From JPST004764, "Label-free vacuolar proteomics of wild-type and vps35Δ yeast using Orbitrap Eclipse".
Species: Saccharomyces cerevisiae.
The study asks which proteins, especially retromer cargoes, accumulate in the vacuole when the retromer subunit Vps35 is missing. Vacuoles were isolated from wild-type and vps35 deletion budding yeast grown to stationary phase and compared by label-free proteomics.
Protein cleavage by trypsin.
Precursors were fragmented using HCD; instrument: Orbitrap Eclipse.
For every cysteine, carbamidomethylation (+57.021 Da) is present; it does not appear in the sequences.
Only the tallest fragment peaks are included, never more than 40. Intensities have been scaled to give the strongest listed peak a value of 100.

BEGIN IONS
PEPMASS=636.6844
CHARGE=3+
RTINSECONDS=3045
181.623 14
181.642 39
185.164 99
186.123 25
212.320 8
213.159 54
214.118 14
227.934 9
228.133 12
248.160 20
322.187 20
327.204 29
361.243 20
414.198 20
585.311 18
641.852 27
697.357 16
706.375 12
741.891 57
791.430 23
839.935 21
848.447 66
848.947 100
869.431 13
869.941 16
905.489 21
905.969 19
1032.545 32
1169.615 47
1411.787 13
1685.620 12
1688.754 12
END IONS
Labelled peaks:
  185.16 a2
  186.12 internal-NV-28
  213.16 b2
  214.12 internal-NV
  228.13 internal-LN
  248.16 y2
  327.20 b3
  361.24 y3
  414.20 internal-NVAE
  585.31 y10(2+)
  641.85 y11(2+)
  706.38 y12(2+)
  741.89 y13(2+)
  791.43 y14(2+)
  839.94 y15-17(2+)
  848.45 y15(2+)
  848.95 y15(2+) 13C
  1032.55 y9
  1169.62 y10
Interpretation: VLNVAEIHDDSILQLTK (prob. 99%)
Mods: none; Chemical formula: C84H142N22O28; Theoretical neutral mass: 1907.0364 Da; Bonds covered: 9 of 16; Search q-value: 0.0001; Protein's organism: Saccharomyces cerevisiae; Precursor neutral mass: 1907.031 Da; Order not shown by the fragments: V1-L2, D9-Q14, T16-K17